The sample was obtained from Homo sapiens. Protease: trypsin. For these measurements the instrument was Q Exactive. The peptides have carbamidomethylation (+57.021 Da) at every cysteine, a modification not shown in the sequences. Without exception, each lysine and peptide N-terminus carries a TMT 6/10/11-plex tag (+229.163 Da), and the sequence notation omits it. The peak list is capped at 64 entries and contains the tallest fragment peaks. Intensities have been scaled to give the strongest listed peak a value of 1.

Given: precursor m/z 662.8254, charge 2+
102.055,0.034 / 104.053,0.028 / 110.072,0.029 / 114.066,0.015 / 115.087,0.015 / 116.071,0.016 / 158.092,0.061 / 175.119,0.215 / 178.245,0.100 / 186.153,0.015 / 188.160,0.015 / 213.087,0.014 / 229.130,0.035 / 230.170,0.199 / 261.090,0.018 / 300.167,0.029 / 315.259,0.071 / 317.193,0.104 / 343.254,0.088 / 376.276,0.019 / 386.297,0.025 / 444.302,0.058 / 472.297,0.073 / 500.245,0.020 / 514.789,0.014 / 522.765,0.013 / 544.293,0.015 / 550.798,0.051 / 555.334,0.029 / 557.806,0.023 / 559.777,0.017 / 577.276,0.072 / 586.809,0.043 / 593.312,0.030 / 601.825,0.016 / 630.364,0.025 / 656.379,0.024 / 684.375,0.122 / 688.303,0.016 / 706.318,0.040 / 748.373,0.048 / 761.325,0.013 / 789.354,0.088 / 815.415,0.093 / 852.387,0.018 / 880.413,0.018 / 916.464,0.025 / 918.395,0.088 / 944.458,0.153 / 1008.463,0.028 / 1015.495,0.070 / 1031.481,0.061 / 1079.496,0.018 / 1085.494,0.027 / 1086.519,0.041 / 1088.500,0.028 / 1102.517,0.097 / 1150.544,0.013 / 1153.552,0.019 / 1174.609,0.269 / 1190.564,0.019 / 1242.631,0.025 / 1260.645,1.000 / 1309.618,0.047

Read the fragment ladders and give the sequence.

The precursor's neutral mass is 1323.636 Da, given m/z 662.8254 and charge 2+.

y series, C-terminal residue first, counted from water plus a proton (19.018):
y1 175.119: +156.101 = R
y3 317.193: +142.074 = perhaps A + A
y5 577.276: +260.083 = a gap consistent with E + M
y6 706.318: +129.042 = E
From: last y ion; to: whole peptide (MH+); difference: 618.33 = residues left unassigned

b ions in order from the N-terminus, measured from a proton (1.007):
b1 343.254: +342.247 = L/I with the terminal +229.16
b2 472.297: +129.043 = E
b4 748.373: +276.076 = a gap consistent with E + M(+15.99)
b6 1008.463: +260.090 = a gap consistent with E + M
b7 1079.496: +71.033 = A
Last b ion to whole peptide (MH+, less water): 227.14 = a gap consistent with A + R, or L/I + N, or Q + V

Between the cleavages of b 472.297 and y 706.318, by the precursor mass: 147.04 = M(+15.99)
Between the cleavages of b 1079.496 and y 175.119, by the precursor mass: 71.04 = A

Combined: LEM[Oxidation]E[260.090]AAR. These steps give only the mass of each gap. Leu and Ile weigh the same, so both are written L.

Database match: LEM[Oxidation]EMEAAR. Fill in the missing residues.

The gap of 260.090 is ME, calculated 260.083.
Total: 1323.637 Da calculated, 1323.636 Da from the precursor.

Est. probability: 0.99
Labelled peaks: 175.119 y1 +R, 317.193 y3 +AA, 577.276 y5 +ME, 706.318 y6 +E, 343.254 b1 +L, 472.297 b2 +E, 748.373 b4 +M[Oxidation]E, 1008.463 b6 +ME, 1079.496 b7 +A, 158.092 y1-NH3, 229.130 y2-NH3, 300.167 y3-NH3, 688.303 y6-H2O, 789.354 y7-CH4SO, 918.395 y8-CH4SO, 555.334 b3-CH4SO, 684.375 b4-CH4SO, 815.415 b5-CH4SO, 944.458 b6-CH4SO, 1015.495 b7-CH4SO, 315.259 a1, 444.302 a2, 102.055 imm. E, 104.053 imm. M, 230.170 whole tag